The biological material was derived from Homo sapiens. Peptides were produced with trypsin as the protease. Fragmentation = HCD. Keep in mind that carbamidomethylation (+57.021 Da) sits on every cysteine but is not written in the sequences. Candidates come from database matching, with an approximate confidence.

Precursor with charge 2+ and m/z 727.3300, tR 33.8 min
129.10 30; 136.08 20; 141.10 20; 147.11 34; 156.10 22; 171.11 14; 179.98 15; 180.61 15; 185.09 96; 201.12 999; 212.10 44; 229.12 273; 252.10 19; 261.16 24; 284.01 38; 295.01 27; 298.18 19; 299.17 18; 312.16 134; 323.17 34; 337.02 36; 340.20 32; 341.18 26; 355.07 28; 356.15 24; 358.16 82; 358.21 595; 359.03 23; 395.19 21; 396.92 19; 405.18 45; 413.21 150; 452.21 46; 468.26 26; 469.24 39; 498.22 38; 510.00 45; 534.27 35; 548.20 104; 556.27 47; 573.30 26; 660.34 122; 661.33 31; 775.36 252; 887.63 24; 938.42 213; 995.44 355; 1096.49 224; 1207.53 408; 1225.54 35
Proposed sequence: (ac)-DVTTGYDSSQPNK (high)
Elemental formula: C60H92N16O26; Monoisotopic mass: 1452.6369 Da; Error: +5.9 ppm; Matched intensity: 69%; From protein: Glucose 1,6-bisphosphate synthase (PGM2L1, Q6PCE3); Species: Homo sapiens; Observed mass: 1452.645 Da; Residues whose order the peaks leave open: D1-T3, S9-Q10
Assignments:
- internal-VT, 201.12
- y3, 358.21
- y9, 995.44
- a2, 229.12
- y7, 775.36
- y10, 1096.49
- y8, 938.42
- y6, 660.34
- b3, 358.16
- y5-NH3, 556.27
- internal-PN, 212.10
- y4-NH3, 469.24
- y9^2+, 498.22
- y1, 147.11
- y3-H2O, 340.20
- y1-H2O, 129.10
- y5, 573.30
- y3-NH3, 341.18
- y4-H2O, 468.26
- y2, 261.16
- imm. Y, 136.08